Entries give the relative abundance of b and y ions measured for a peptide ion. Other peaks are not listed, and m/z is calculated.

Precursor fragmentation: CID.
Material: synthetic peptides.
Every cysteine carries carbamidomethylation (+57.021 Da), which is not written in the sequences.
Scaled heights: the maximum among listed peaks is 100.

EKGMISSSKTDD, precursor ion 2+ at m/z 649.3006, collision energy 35
249.072	5.0% = y2+
258.145	10.0% = b2+
350.119	7.0% = y3+
370.159	2.0% = y7++
426.701	5.0% = y8++
446.207	7.0% = b4+
478.214	12.0% = y4+
492.221	2.0% = y9++
525.268	22.0% = b10++
559.291	13.0% = b5+
565.246	18.0% = y5+
582.782	82.0% = b11++
584.779	31.0% = y11++
733.355	5.0% = b7+
739.310	100.0% = y7+
820.387	1.0% = b8+
852.395	42.0% = y8+
948.482	11.0% = b9+
983.435	8.0% = y9+
1040.456	51.0% = y10+
1049.530	7.0% = b10+

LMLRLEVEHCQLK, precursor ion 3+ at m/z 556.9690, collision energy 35
245.132	5.0% = b2+
257.662	1.0% = b4++
260.197	3.0% = y2+
343.176	25.0% = y5++
358.216	2.0% = b3+
378.725	3.0% = b6++
388.255	2.0% = y3+
407.697	3.0% = y6++
428.260	26.0% = b7++
457.232	20.0% = y7++
492.781	4.0% = b8++
514.317	9.0% = b4+
521.753	7.0% = y8++
548.286	79.0% = y4+
561.310	2.0% = b9++
578.295	1.0% = y9++
627.401	8.0% = b5+
641.326	12.0% = b10++
656.346	8.0% = y10++
685.345	33.0% = y5+
705.355	49.0% = b11++
712.888	100.0% = y11++
756.444	31.0% = b6+
761.897	41.0% = b12++
778.408	54.0% = y12++
814.388	12.0% = y6+
855.512	15.0% = b7+
913.456	5.0% = y7+
984.555	20.0% = b8+
1121.614	2.0% = b9+

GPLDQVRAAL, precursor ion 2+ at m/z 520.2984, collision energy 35
155.081	4.0% = b2+
203.139	4.0% = y2+
268.166	8.0% = b3+
274.176	4.0% = y3+
329.206	2.0% = y6++
383.193	31.0% = b4+
419.233	9.0% = b8++
430.277	46.0% = y4+
443.261	5.0% = y8++
454.751	100.0% = b9++
491.788	9.0% = y9++
511.251	17.0% = b5+
529.346	35.0% = y5+
610.320	16.0% = b6+
657.404	38.0% = y6+
766.421	21.0% = b7+
772.431	57.0% = y7+
837.458	13.0% = b8+
885.515	17.0% = y8+
908.495	16.0% = b9+

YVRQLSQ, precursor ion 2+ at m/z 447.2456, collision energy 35
147.076	29.0% = y1+
234.108	58.0% = y2+
263.139	33.0% = b2+
316.180	1.0% = y5++
330.695	8.0% = b5++
347.193	5.0% = y3+
365.714	8.0% = y6++
374.211	8.0% = b6++
419.240	18.0% = b3+
475.251	5.0% = y4+
547.299	7.0% = b4+
631.352	100.0% = y5+
660.383	84.0% = b5+
730.421	9.0% = y6+
747.415	98.0% = b6+

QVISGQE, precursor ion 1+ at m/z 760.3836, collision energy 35
228.134	3.0% = b2+
276.119	9.0% = y2+
333.140	13.0% = y3+
341.218	21.0% = b3+
420.173	57.0% = y4+
428.250	13.0% = b4+
485.272	17.0% = b5+
533.257	100.0% = y5+
613.330	69.0% = b6+
632.325	2.0% = y6+